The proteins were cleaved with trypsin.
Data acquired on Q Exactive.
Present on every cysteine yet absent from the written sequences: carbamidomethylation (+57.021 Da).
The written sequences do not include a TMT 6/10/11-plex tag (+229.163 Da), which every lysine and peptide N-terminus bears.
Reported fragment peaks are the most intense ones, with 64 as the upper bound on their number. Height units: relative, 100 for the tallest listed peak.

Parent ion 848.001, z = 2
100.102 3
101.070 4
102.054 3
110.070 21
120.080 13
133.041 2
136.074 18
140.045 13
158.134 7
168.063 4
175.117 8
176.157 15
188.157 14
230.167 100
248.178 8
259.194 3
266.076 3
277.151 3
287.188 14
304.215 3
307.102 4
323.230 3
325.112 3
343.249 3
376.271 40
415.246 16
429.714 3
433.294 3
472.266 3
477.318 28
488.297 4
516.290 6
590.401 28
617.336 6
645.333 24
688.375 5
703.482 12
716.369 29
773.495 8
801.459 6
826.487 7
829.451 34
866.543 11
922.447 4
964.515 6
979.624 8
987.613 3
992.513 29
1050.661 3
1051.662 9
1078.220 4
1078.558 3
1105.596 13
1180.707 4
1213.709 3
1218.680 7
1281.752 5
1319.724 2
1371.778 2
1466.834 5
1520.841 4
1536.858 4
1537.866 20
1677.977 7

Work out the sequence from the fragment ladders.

Neutral mass 1693.987 Da (precursor m/z 848.001, 2+).

y ions read from the C-terminal end; the starting point is water plus a proton (19.018):
y1 376.271: +357.253 = K(+229.16)
y2 477.318: +101.047 = T
y3 590.401: +113.083 = L/I
y4 703.482: +113.081 = L/I
y5 866.543: +163.061 = Y
y6 979.624: +113.081 = L/I
y7 1050.661: +71.037 = A
Gap between the last y ion and the whole peptide (MH+): 644.33 = an open gap

For the b series, read from the N-terminus and start from a proton (1.007):
b1 287.188: +286.181 = G with the terminal +229.16
b2 415.246: +128.058 = Q
b3 516.290: +101.044 = T
b4 645.333: +129.043 = E
b5 716.369: +71.036 = A
b6 829.451: +113.082 = L/I
b7 992.513: +163.062 = Y
b8 1105.596: +113.083 = L/I
b9 1218.680: +113.084 = L/I
b10 1319.724: +101.044 = T
From the last b ion to the whole peptide (MH+ - H2O): 357.26 = K(+229.16)

We match the spectrum to GQTEALYILTK, calculated mass 1694.002 Da. The ladders do not distinguish L from I.

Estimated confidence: 0.99
Fragment annotation: 101.070 (immonium Q); 102.054 (immonium E); 136.074 (immonium Y); 230.167 (intact tag); 259.194 (a1); 277.151 (LY internal); 287.188 (b1); 376.271 (y1); 415.246 (b2); 477.318 (y2); 488.297 (a3); 516.290 (b3); 590.401 (y3); 617.336 (a4); 645.333 (b4); 688.375 (a5); 703.482 (y4); 716.369 (b5); 801.459 (a6); 829.451 (b6); 866.543 (y5); 964.515 (a7); 979.624 (y6); 992.513 (b7); 1050.661 (y7); 1105.596 (b8); 1218.680 (b9); 1319.724 (b10)